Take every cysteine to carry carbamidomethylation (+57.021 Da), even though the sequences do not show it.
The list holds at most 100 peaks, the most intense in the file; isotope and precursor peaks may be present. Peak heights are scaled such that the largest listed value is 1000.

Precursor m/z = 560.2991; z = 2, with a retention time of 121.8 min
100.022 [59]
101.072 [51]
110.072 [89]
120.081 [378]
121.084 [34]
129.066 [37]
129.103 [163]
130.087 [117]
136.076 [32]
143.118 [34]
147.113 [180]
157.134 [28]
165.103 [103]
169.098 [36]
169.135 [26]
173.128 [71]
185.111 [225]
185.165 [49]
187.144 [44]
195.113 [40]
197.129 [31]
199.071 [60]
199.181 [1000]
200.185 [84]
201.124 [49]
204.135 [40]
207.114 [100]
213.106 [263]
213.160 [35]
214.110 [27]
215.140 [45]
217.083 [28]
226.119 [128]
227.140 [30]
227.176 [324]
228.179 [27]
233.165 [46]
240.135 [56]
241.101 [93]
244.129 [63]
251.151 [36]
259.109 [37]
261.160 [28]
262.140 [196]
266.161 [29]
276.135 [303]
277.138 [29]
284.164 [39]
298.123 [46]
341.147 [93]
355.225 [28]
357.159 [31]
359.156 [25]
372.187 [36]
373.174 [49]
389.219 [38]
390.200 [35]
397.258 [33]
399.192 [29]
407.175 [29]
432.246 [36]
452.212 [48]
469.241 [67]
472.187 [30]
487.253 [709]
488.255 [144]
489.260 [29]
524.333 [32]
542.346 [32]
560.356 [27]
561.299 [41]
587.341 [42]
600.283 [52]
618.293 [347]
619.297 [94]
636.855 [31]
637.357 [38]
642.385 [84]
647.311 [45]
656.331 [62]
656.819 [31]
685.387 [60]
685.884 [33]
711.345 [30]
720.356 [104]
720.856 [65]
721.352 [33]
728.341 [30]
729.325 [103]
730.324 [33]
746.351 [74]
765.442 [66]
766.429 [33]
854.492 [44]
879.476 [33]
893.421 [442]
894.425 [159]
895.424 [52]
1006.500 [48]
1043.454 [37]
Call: LIFQMPQN[+0.9840]K
Certainty: confident, 98%
Modified residues: deamidation on N8
Formula: C51H82N12O14S
Ions assigned:
  147.113 y_1
  262.140 y_2
  390.200 y_3
  487.253 y_4
  244.129 y_4 2+
  618.293 y_5
  746.351 y_6
  893.421 y_7
  1006.500 y_8
  227.176 b_2
  129.103 y_1-H2O
  130.087 y_1-NH3
  372.187 y_3-H2O
  373.174 y_3-NH3
  469.241 y_4-H2O
  729.325 y_6-NH3
  199.181 a_2
  226.119 int PQ
  233.165 int IF-CO
  261.160 int IF
  276.135 int FQ
  341.147 int PQN[+0.9840]
  357.159 int QMP
  389.219 int IFQ
  407.175 int FQM
  472.187 int MPQN[+0.9840]
  101.072 imm. Q
  120.081 imm. F
  121.084 imm. F M+1
  200.185 a_2 M+1
  228.179 b_2 M+1
  277.138 int FQ M+1
  488.255 y_4 M+1
  489.260 y_4 M+2
  619.297 y_5 M+1
  730.324 y_6-NH3 M+1
  894.425 y_7 M+1
  895.424 y_7 M+2

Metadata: Biological source: Homo sapiens. Sample details: method: Q Exactive, LC-MS/MS. The peptides result from digestion with trypsin. The fragments were produced by HCD.